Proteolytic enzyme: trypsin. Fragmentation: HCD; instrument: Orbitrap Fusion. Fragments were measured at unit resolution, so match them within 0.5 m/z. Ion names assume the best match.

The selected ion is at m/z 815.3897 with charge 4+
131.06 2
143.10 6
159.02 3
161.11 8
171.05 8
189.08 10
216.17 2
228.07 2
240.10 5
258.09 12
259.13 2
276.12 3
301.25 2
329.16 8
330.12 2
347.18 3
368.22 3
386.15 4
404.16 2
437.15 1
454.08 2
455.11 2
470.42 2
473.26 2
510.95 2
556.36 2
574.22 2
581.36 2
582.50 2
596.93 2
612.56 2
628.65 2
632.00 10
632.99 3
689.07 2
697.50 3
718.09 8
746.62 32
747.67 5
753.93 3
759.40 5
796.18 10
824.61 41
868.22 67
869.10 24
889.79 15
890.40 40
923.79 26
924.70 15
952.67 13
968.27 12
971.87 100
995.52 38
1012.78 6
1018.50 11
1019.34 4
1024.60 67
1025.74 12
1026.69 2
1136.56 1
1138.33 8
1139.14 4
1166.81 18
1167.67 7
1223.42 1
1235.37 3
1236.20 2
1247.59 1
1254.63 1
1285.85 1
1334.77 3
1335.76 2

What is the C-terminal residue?
Arginine, i.e. R.

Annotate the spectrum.
632.00  y11^2+
718.09  y13^2+
746.62  y14^2+
796.18  y15^2+
824.61  y16^2+
868.22  y17^2+
968.27  y19^2+
1138.33  y22^2+
1166.81  y23^2+
1235.37  y24^2+
889.79  y26^3+
923.79  y27^3+
952.67  y28^3+
971.87  y29^3+
995.52  y30^3+
1024.60  y31^3+
189.08  b2
276.12  b3
347.18  b4
404.16  b5
171.05  b2-18
258.09  b3-18
329.16  b4-18
386.15  b5-18
753.93  b16-18^2+
161.11  a2
1018.50  y9-17 or y31-18^3+

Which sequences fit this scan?
STSAGSTPTHGPQDSLSGVGGDVQEAFAQGTRR [0.99]

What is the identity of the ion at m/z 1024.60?
m/z 1024.60 is y31^3+: the last 31 residues (SAGSTPTHGPQDSLSGVGGDVQEAFAQGTRR), charge 3+.